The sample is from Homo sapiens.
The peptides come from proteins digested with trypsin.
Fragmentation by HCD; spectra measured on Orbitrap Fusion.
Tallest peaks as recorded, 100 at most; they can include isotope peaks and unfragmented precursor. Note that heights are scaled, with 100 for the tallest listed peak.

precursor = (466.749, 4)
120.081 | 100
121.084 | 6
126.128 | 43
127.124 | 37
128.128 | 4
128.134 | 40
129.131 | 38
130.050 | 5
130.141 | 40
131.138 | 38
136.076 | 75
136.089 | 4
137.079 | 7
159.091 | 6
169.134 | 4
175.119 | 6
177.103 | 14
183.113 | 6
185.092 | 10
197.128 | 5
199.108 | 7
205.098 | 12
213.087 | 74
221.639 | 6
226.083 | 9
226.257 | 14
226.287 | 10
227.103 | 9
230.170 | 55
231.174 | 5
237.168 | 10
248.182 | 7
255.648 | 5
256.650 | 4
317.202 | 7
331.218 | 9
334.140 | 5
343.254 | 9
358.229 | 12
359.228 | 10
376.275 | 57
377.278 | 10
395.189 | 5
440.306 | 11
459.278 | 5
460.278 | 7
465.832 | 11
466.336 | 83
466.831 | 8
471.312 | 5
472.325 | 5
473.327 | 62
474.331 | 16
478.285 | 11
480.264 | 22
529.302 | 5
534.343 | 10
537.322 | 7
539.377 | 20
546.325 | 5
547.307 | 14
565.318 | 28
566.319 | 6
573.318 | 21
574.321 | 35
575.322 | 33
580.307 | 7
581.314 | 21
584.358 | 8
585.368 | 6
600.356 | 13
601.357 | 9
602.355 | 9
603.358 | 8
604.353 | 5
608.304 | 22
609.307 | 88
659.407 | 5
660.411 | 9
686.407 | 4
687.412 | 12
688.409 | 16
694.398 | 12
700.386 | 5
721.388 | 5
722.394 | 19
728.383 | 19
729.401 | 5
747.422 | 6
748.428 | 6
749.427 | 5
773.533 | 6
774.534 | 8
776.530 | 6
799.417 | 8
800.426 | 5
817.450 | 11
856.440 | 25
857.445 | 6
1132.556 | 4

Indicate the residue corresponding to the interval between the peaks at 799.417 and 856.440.
Gap: 57.023 | Match: glycine (G) | Residue mass: 57.021

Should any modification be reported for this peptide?
Yes. To be listed: a TMT 6/10/11-plex tag on the N-terminus and a TMT 6/10/11-plex tag on K12.

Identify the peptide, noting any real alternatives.
(+229.16)-TFSYAGFEMQPK(+229.16) (99%)

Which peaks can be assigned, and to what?
- 120.081: immonium F
- 121.084: immonium F iso1
- 126.128: reporter
- 127.124: reporter
- 128.128: reporter
- 128.134: reporter
- 129.131: reporter
- 130.141: reporter
- 131.138: reporter
- 136.076: immonium Y
- 137.079: immonium Y iso1
- 230.170: whole tag
- 231.174: whole tag iso1
- 237.168: y(2)^2
- 331.218: b(1)
- 334.140: internal-GFE
- 376.275: y(1)
- 377.278: y(1) iso1
- 460.278: b(2)-H2O
- 473.327: y(2)
- 474.331: y(2) iso1
- 478.285: b(2)
- 537.322: a(3)
- 547.307: b(3)-H2O
- 565.318: b(3)
- 566.319: b(3) iso1
- 584.358: y(3)-NH3
- 700.386: a(4)
- 728.383: b(4)
- 799.417: b(5)
- 800.426: b(5) iso1
- 856.440: b(6)
- 857.445: b(6) iso1
- 1132.556: b(8)